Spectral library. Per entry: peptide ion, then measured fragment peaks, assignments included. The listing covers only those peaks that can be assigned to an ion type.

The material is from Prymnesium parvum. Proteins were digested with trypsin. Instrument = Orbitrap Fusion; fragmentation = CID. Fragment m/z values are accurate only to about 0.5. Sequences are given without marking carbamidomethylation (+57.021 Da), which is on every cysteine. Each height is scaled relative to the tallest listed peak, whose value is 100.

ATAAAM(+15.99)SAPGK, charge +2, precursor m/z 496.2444
- 155.16 | 3 <b2-H2O>
- 173.20 | 7 <b2>
- 204.12 | 5 <y2>
- 226.15 | 9 <b3-H2O>
- 230.15 | 3 <y5 2+>
- 244.17 | 4 <b3>
- 283.19 | 3 <y3-H2O>
- 287.22 | 4 <a4>
- 301.25 | 100 <y3>
- 315.17 | 8 <b4>
- 368.17 | 4 <b5-H2O>
- 372.25 | 12 <y4>
- 386.27 | 6 <b5>
- 410.18 | 21 <y9 2+>
- 459.31 | 7 <y5>
- 460.73 | 3 <y10 2+>
- 487.24 | 54 <p-H2O 2+>
- 533.22 | 5 <b6>
- 606.29 | 13 <y6>
- 620.32 | 8 <b7>
- 673.35 | 33 <b8-H2O>
- 677.39 | 24 <y7>
- 691.41 | 53 <b8>
- 748.39 | 14 <y8>
- 788.36 | 3 <b9>
- 819.47 | 20 <y9>
Confidence: almost certain, 99%

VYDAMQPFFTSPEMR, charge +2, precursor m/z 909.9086
- 532.29 | 29 <y4>
- 580.23 | 9 <b5>
- 619.25 | 31 <y5>
- 708.31 | 49 <b6>
- 720.46 | 9 <y6>
- 867.41 | 10 <y7>
- 901.03 | 32 <p-H2O 2+>
- 952.46 | 11 <b8>
- 1099.66 | 11 <b9>
- 1111.60 | 100 <y9>
- 1112.51 | 44 <y9 M+1>
- 1239.62 | 22 <y10>
- 1441.62 | 10 <y12>
Confidence: almost certain, 99%

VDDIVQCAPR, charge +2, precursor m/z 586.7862
- 215.04 | 5 <b2>
- 272.22 | 42 <y2>
- 330.10 | 24 <b3>
- 343.24 | 25 <y3>
- 415.28 | 31 <a4>
- 425.19 | 5 <b4-H2O>
- 443.17 | 42 <b4>
- 479.76 | 12 <y8 2+>
- 503.27 | 47 <y4>
- 514.29 | 8 <a5>
- 524.25 | 5 <b5-H2O>
- 537.23 | 3 <y9 2+>
- 542.25 | 44 <b5>
- 577.92 | 32 <p-H2O 2+>
- 614.32 | 4 <y5-NH3>
- 631.34 | 100 <y5>
- 670.37 | 22 <b6>
- 730.46 | 91 <y6>
- 830.35 | 12 <b7>
- 843.51 | 10 <y7>
- 883.37 | 4 <b8-H2O>
- 901.44 | 31 <b8>
- 958.47 | 15 <y8>
Confidence: almost certain, 99%

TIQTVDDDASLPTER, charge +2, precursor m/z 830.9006
- 343.18 | 7 <b3>
- 502.25 | 100 <y4>
- 525.31 | 13 <b5-H2O>
- 615.37 | 15 <y5>
- 714.96 | 7 <y13-H2O 2+>
- 723.97 | 11 <y13 2+>
- 773.41 | 10 <y7 or b7>
- 821.88 | 19 <p-H2O 2+>
- 1118.51 | 38 <y10>
- 1141.50 | 29 <b11-H2O>
- 1159.49 | 20 <b11>
- 1318.76 | 5 <y12>
Confidence: almost certain, 99%